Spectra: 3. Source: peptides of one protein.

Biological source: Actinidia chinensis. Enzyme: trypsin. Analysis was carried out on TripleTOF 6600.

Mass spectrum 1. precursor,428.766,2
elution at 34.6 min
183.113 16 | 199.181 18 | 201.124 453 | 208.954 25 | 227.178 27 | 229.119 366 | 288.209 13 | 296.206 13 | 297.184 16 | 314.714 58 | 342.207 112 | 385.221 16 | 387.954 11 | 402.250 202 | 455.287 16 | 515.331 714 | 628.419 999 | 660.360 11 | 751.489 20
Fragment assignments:
| m/z | ion |
|---|---|
| 199.181 | int(LL-28) |
| 201.124 | a2 |
| 227.178 | int(LL) |
| 229.119 | b2 |
| 288.209 | y2 |
| 314.714 | y5^2 |
| 342.207 | b3 |
| 385.221 | y3-17 |
| 402.250 | y3 |
| 455.287 | b4 |
| 515.331 | y4 |
| 628.419 | y5 |
Match: DLLINLR (98%)

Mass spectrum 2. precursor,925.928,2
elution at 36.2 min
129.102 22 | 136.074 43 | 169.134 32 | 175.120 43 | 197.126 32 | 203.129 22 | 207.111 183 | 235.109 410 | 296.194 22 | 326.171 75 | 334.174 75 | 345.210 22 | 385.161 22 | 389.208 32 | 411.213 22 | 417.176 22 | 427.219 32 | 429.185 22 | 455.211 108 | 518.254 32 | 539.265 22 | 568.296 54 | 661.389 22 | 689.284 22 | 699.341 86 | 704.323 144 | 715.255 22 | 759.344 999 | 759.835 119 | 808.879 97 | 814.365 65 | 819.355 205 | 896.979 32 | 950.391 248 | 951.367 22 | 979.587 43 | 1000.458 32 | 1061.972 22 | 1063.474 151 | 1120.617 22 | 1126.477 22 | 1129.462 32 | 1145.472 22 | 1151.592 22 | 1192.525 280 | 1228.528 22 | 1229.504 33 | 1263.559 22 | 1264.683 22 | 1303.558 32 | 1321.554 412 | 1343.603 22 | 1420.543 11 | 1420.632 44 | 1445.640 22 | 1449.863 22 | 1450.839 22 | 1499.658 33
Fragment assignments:
| m/z | ion |
|---|---|
| 136.074 | Imm-Y |
| 175.120 | y1 |
| 207.111 | a2 |
| 235.109 | b2 |
| 326.171 | int(PVE) |
| 334.174 | b3 |
| 389.208 | y3 |
| 455.211 | int(PVEE) |
| 518.254 | y4 |
| 568.296 | int(PVEEL) |
| 699.341 | int(PVEELM) |
| 704.323 | y6 |
| 759.344 | y13^2 |
| 808.879 | y14^2 |
| 819.355 | y7 |
| 950.391 | y8 |
| 1063.474 | y9 |
| 1192.525 | y10 |
| 1303.558 | y11-18 |
| 1321.554 | y11 |
| 1420.632 | y12 |
| 1499.658 | y13-18 |
Match: AYVPVEELMDGEEVDR (99%)

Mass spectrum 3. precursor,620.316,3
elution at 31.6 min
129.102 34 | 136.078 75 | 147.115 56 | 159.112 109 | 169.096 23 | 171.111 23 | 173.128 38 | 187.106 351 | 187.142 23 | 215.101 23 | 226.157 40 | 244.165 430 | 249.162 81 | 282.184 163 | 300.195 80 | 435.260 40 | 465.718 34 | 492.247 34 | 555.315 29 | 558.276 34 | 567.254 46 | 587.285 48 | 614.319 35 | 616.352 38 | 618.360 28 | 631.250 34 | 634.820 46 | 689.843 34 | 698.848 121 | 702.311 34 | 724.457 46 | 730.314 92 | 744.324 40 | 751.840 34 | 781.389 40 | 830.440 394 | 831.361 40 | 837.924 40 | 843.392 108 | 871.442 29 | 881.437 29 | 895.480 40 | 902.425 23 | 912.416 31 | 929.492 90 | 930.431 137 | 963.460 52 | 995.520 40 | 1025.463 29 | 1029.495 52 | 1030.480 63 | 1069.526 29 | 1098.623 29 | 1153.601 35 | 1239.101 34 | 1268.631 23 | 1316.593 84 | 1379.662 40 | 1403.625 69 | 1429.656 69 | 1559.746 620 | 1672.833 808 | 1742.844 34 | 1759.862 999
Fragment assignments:
| m/z | ion |
|---|---|
| 129.102 | y1-18 |
| 136.078 | Imm-Y |
| 147.115 | y1 |
| 159.112 | a2 |
| 169.096 | b2-18 |
| 187.106 | b2 |
| 226.157 | y2-18 |
| 244.165 | y2 |
| 282.184 | b3-18 |
| 300.195 | b3 |
| 465.718 | b8^2 |
| 492.247 | int(SLYQ) |
| 587.285 | int(PDNFI) |
| 614.319 | prec-18^3 |
| 618.360 | y5 |
| 634.820 | y11^2 |
| 689.843 | y12-18^2 |
| 698.848 | y12^2 |
| 751.840 | b13^2 |
| 830.440 | y7 |
| 871.442 | y15-18^2 |
| 912.416 | b8-18 |
| 929.492 | y8 |
| 930.431 | b8 |
| 1029.495 | b9 |
| 1153.601 | y10 |
| 1268.631 | y11 |
| 1379.662 | y12-17 |
| 1559.746 | y13 |
| 1672.833 | y14 |
| 1742.844 | y15-17 |
| 1759.862 | y15 |
Match: VSLYQDSHVPDNFIPK (99%)

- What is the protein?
  Phospholipase D (CEY00_Acc22169, A0A2R6PSH2).

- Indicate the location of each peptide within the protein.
  AYVPVEELMDGEEVDR (109-124), VSLYQDSHVPDNFIPK (182-197), DLLINLR (434-440).

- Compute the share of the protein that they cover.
  Out of 809 residues, 39; that is 5%.